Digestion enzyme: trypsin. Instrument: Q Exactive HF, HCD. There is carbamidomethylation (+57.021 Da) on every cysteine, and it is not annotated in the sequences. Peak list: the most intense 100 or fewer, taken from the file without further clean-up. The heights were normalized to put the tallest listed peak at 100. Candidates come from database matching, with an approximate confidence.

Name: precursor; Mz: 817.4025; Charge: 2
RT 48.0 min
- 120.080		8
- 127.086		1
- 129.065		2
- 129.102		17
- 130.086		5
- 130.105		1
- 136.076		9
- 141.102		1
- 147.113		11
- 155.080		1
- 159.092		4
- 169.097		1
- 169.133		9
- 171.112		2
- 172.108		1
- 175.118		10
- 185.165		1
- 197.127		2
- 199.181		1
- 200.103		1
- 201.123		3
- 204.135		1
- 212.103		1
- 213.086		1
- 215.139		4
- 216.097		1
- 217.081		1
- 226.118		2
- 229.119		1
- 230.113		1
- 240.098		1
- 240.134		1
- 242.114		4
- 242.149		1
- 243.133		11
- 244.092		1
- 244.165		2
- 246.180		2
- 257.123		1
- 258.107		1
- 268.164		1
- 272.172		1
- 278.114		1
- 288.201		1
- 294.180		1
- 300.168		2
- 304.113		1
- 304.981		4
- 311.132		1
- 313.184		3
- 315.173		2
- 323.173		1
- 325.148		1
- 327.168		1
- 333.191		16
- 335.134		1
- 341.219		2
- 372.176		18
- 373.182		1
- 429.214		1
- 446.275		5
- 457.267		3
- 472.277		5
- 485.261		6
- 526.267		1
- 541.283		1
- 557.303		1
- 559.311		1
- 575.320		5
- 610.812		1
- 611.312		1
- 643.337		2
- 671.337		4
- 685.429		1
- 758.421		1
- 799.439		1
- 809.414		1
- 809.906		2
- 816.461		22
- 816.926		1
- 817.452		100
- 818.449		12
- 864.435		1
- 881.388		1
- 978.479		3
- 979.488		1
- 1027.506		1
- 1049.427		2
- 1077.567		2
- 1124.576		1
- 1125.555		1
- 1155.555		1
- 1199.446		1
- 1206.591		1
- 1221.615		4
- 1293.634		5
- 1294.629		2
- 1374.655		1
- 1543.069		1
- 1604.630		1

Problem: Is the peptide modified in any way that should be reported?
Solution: Modifications to report: none.

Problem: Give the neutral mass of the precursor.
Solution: First m/z − 1.00728, then × 2: 1632.790 Da.

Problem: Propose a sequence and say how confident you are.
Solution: {"SGPVSEVNTGFSPEVK": 0.99}

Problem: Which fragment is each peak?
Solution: 120.08 -> imm F, 129.10 -> y1-H2O, 130.09 -> y1-NH3, 130.11 -> y1-H2O iso1, 147.11 -> y1, 242.11 -> b3, 246.18 -> y2, 323.17 -> b4-H2O, 472.28 -> y4, 559.31 -> y5, 864.44 -> y8, 978.48 -> y9, 979.49 -> y9 iso1, 1077.57 -> y10, 1206.59 -> y11, 1293.63 -> y12, 1294.63 -> y12 iso1